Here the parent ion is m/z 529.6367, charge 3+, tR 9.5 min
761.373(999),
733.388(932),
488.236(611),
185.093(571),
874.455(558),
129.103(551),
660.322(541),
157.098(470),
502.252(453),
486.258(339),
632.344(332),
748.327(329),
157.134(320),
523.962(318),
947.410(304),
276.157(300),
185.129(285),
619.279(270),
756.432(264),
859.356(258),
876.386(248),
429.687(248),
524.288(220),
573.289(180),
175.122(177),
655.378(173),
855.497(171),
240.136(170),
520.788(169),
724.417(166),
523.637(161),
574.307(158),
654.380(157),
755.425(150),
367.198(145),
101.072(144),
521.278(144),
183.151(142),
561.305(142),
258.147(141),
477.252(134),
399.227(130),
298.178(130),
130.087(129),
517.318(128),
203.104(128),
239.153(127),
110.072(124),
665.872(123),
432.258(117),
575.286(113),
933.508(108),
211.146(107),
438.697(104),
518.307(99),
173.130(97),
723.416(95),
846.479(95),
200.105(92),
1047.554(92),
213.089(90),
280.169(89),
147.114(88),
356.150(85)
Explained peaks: 175.122 (y1) | 432.258 (y3) | 561.305 (y4) | 632.344 (y5) | 733.388 (y6) | 367.198 (y6²⁺) | 846.479 (y7) | 933.508 (y8) | 1047.554 (y9) | 524.288 (y9²⁺) | 665.872 (y12²⁺) | 239.153 (b2-H2O) | 240.136 (b2-NH3) | 723.416 (b7-H2O) | 724.417 (b7-NH3) | 101.072 (a1) | 523.637 (p-H2O³⁺) | 523.962 (p-NH3³⁺)
Top hit: QKALVNSITAEKER
Assignment confidence: 99%
Close rivals: none
Modifications: none | Precursor mass error: +6.0 ppm | Observed mass: 1585.888 Da | Residues the ladder does not order: Q1-K2, A3-V5, K12-E13

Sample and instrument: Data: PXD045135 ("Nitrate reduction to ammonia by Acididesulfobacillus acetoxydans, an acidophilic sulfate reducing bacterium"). Species: Acididesulfobacillus acetoxydans. Sample conditions: strain: DSM 29876; material: cells; medium: anoxic basal medium with glycerol and yeast extract; time: mid-exponential phase; treatment: nitrate as electron acceptor (20 mM nitrate). Proteins were digested with trypsin. Acquisition: HCD on Orbitrap Exploris 480.